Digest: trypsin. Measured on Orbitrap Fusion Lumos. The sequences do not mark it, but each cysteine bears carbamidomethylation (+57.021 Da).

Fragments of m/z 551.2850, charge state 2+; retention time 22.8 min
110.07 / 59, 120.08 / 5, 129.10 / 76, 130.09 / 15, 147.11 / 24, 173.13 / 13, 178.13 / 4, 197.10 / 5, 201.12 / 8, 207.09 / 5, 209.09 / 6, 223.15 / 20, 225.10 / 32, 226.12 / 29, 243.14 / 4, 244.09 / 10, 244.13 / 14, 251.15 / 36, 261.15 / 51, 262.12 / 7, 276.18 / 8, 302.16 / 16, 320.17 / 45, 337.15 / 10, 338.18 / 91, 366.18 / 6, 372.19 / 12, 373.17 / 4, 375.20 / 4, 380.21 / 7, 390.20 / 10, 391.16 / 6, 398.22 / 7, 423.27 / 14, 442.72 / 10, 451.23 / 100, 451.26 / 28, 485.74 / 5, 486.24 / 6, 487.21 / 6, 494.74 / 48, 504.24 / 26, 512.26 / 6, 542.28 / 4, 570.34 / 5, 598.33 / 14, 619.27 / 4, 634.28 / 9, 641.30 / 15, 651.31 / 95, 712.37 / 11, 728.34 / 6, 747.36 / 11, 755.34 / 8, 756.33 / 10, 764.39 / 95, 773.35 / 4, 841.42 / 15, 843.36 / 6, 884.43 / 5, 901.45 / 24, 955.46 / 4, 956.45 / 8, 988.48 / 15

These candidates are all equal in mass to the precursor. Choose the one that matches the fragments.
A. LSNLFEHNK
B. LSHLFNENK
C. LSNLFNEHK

Option B.

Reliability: 0.99
Peaks accounted for: 110.07 imm(H), 120.08 imm(F), 129.10 y(1)-H2O, 130.09 y(1)-NH3, 147.11 y(1), 173.13 a(2), 197.10 int(SH-CO), 201.12 b(2), 207.09 int(SH-H2O), 223.15 int(HL-CO), 225.10 int(SH), 243.14 y(2)-H2O, 244.09 int(NE), 244.13 y(2)-NH3, 251.15 int(HL), 261.15 y(2), 262.12 int(FN), 320.17 b(3)-H2O, 338.18 b(3), 372.19 y(3)-H2O, 373.17 y(3)-NH3, 375.20 int(LFN), 390.20 y(3), 391.16 int(FNE), 398.22 int(HLF), 423.27 a(4), 442.72 y(7)-NH3(2+), 451.23 y(7)(2+), 451.26 b(4), 485.74 y(8)-H2O(2+), 486.24 y(8)-H2O(2+) iso1, 487.21 y(4)-NH3, 494.74 y(8)(2+), 504.24 y(4), 512.26 int(HLFN), 542.28 prec-H2O(2+), 570.34 a(5), 598.33 b(5), 634.28 y(5)-NH3, 651.31 y(5), 712.37 b(6), 747.36 y(6)-NH3, 764.39 y(6), 841.42 b(7), 884.43 y(7)-NH3, 901.45 y(7), 955.46 b(8), 988.48 y(8)